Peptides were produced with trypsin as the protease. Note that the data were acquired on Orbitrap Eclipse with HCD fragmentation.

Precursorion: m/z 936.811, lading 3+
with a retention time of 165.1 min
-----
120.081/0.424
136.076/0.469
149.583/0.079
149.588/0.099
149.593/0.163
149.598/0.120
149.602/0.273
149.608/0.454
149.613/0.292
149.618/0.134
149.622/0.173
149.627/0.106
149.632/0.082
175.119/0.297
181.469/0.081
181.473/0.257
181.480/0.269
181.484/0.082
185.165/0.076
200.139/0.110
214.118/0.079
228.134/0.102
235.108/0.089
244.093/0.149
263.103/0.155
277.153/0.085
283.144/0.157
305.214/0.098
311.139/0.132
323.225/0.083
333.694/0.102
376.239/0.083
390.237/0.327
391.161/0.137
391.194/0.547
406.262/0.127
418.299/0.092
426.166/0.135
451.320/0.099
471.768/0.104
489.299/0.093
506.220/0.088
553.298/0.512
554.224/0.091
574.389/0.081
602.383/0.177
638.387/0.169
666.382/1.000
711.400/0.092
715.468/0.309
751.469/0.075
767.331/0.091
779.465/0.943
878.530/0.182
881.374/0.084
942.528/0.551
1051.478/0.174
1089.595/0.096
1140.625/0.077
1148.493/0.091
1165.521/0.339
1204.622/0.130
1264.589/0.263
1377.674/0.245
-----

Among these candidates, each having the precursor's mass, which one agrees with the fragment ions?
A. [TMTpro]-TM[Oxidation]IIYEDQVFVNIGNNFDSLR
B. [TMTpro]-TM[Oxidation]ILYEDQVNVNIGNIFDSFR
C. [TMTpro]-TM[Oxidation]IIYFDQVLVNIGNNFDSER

C - [TMTpro]-TM[Oxidation]IIYFDQVLVNIGNNFDSER.

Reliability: 0.99
Peaks accounted for:
- 175.119: y1
- 391.194: y3
- 506.220: y4
- 767.331: y6
- 881.374: y7
- 1051.478: y9
- 1165.521: y10
- 1264.589: y11
- 1377.674: y12
- 406.262: b1
- 553.298: b2
- 666.382: b3
- 779.465: b4
- 942.528: b5
- 1089.595: b6
- 1204.622: b7
- 1148.493: y10-NH3
- 489.299: b2-CH4SO
- 602.383: b3-CH4SO
- 715.468: b4-CH4SO
- 878.530: b5-CH4SO
- 1140.625: b7-CH4SO
- 638.387: a3
- 751.469: a4
- 200.139: QV-CO internal
- 214.118: VN internal
- 228.134: QV internal
- 235.108: FD-CO internal
- 244.093: DQ internal
- 263.103: FD internal
- 277.153: IY internal
- 283.144: YF-CO internal
- 311.139: YF internal
- 390.237: IIY internal
- 391.161: FDQ internal
- 426.166: YFD internal
- 554.224: YFDQ internal
- 120.081: immonium F
- 136.076: immonium Y
- 305.214: intact tag